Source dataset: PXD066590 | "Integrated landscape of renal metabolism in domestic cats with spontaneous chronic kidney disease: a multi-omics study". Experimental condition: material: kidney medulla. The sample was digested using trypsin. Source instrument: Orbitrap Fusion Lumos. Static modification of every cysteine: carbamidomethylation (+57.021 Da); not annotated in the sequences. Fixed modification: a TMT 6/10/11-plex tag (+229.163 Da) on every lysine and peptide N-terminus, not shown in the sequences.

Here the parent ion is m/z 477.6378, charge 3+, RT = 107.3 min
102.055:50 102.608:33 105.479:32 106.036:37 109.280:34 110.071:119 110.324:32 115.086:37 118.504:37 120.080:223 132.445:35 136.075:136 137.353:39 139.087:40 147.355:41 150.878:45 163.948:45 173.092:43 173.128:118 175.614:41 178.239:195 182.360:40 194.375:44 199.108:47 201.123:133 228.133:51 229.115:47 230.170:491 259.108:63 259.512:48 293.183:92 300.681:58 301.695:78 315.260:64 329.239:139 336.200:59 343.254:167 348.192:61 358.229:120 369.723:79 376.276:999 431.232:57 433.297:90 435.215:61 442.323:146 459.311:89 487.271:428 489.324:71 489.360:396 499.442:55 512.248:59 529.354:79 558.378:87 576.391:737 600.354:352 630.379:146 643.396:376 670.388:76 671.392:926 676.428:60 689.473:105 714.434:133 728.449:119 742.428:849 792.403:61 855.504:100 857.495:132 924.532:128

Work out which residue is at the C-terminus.
Lysine, i.e. K.

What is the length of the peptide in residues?
Residue count: 9.

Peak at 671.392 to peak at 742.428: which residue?
With a residue mass of 71.037, alanine (A) matches the gap of 71.036.

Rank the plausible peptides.
QELAALSLK (99%)

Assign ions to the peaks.
376.276 -> y1 | 489.360 -> y2 | 576.391 -> y3 | 689.473 -> y4 | 358.229 -> b1 | 487.271 -> b2 | 600.354 -> b3 | 671.392 -> b4 | 742.428 -> b5 | 558.378 -> y3-H2O | 924.532 -> b7-H2O | 643.396 -> a4 | 714.434 -> a5 | 173.128 -> internal LS-CO | 201.123 -> internal LS | 102.055 -> E immonium | 230.170 -> cleaved tag

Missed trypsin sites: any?
No site was missed.

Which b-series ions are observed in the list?
b1, b2, b3, b4 and b5.